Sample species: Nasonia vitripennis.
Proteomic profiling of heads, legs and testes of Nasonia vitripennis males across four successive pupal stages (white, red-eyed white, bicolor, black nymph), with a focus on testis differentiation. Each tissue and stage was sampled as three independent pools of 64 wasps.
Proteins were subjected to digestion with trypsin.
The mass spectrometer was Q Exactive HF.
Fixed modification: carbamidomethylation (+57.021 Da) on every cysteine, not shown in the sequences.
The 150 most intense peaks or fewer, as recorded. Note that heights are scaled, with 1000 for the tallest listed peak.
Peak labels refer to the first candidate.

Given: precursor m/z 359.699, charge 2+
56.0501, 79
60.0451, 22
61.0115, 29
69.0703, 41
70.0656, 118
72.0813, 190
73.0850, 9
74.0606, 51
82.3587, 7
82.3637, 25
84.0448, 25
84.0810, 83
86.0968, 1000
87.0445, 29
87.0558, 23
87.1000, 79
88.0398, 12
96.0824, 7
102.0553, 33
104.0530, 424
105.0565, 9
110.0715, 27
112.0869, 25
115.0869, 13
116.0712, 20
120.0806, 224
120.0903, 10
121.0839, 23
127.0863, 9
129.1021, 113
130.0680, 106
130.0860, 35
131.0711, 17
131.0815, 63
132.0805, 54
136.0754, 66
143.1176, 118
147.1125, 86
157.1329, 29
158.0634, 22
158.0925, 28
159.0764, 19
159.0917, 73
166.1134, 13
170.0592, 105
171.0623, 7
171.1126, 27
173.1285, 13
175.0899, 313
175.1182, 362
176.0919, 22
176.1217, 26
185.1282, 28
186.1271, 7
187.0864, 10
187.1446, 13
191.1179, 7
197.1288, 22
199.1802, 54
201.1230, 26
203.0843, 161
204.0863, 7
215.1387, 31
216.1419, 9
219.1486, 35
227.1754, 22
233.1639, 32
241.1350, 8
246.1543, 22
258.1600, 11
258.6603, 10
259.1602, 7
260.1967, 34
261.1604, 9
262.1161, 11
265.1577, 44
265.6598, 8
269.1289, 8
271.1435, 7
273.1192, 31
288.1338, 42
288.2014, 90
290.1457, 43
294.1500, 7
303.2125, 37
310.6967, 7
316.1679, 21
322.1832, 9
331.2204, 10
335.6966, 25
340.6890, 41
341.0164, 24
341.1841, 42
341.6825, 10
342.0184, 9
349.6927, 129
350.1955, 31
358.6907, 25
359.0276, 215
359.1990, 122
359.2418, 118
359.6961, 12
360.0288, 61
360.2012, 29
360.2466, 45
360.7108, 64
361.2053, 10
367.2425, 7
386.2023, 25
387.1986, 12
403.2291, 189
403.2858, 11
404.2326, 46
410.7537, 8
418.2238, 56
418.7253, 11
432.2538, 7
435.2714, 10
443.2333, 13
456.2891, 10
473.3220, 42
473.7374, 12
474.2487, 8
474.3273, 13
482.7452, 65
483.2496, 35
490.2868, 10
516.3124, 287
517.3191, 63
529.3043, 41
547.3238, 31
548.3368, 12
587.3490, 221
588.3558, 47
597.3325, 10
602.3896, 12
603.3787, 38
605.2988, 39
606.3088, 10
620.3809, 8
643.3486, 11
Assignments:
y_1	147.1125
y_4	403.2291
y_5	516.3124
y_6	587.3490
b_2	203.0843
b_3	316.1679
y_1-H2O	129.1021
y_1-NH3	130.0860
y_2-NH3	201.1230
y_4-NH3	386.2023
a_2	175.0899
parent^2	359.6961
internal-AI-CO	157.1329
internal-AI	185.1282
imm. K-NH3	84.0810
imm. L/I	86.0968
imm. N	87.0558
imm. M	104.0530
imm. L/I 13C	87.1000
imm. M 13C	105.0565
a_2 13C	176.0919
b_2 13C	204.0863
y_4 13C	404.2326
y_5 13C	517.3191
y_6 13C	588.3558
Candidate: MAIANAK
Conf.: 99%
Could also be: none
PTMs: none; Intensity explained: 43%; Cleavages seen: 4 of 6; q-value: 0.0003; Protein match: DDE Tnp4 domain-containing protein (A0A7M7QKD8); Neutral mass: 717.383 Da